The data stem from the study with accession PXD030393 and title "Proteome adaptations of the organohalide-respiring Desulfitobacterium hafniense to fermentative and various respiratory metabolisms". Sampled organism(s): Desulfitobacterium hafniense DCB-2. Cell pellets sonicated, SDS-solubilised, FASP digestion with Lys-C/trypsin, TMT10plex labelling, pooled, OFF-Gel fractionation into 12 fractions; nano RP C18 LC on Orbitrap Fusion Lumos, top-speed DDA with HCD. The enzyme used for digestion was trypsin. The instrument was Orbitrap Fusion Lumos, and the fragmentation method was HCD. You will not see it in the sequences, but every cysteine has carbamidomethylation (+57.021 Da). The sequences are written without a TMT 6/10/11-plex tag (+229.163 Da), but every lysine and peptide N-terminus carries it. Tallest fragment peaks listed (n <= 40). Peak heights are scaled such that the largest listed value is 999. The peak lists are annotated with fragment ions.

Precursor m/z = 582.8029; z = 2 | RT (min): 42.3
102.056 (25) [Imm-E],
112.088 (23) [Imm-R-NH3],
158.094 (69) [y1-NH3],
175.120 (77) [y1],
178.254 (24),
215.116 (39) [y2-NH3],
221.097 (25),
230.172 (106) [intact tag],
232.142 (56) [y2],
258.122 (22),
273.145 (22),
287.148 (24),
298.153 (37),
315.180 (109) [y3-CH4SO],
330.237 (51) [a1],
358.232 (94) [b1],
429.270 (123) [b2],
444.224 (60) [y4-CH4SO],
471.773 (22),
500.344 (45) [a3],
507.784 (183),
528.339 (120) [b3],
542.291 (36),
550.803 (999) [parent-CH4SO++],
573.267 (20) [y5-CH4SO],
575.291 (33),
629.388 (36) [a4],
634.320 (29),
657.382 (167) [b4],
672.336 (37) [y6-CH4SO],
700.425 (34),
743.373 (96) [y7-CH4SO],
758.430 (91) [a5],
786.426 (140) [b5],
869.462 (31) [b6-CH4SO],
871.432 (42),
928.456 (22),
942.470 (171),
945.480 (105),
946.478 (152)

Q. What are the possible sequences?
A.
#1 QAVEEM[Oxidation]GR, 99%